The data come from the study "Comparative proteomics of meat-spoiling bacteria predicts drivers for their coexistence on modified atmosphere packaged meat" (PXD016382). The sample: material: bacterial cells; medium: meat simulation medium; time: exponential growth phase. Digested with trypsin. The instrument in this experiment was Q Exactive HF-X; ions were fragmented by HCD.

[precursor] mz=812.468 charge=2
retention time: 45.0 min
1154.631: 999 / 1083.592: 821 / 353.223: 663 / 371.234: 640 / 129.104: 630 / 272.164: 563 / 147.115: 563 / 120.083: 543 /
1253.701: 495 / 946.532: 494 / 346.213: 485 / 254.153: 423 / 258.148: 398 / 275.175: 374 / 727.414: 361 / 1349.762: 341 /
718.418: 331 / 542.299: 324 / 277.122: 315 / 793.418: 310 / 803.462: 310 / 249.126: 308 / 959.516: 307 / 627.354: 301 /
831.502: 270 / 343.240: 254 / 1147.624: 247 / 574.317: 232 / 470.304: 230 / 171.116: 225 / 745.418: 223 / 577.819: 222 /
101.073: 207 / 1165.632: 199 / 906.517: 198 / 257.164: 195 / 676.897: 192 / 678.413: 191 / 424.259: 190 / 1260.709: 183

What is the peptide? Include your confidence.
{"VATVVAHDISATLAQK": "99%"}

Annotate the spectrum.
y11+ (1154.631), y10+ (1083.592), b4-H2O+ (353.223), b4+ (371.234), y1-H2O+ (129.104), b3+ (272.164), y1+ (147.115), y12+ (1253.701), y9+ (946.532), y3+ (346.213), b3-H2O+ (254.153), y2-NH3+ (258.148), y2+ (275.175), y14++ (727.414), b14+ (1349.762), y7+ (718.418), y10++ (542.299), precursor-H2O++ (803.462), y12++ (627.354), y8+ (831.502), a4+ (343.240), b12-H2O+ (1147.624), b12-H2O++ (574.317), b5+ (470.304), b2+ (171.116), y11++ (577.819), Q immonium (101.073), b12+ (1165.632), b9+ (906.517), y2-H2O+ (257.164), b13-H2O+ (1260.709)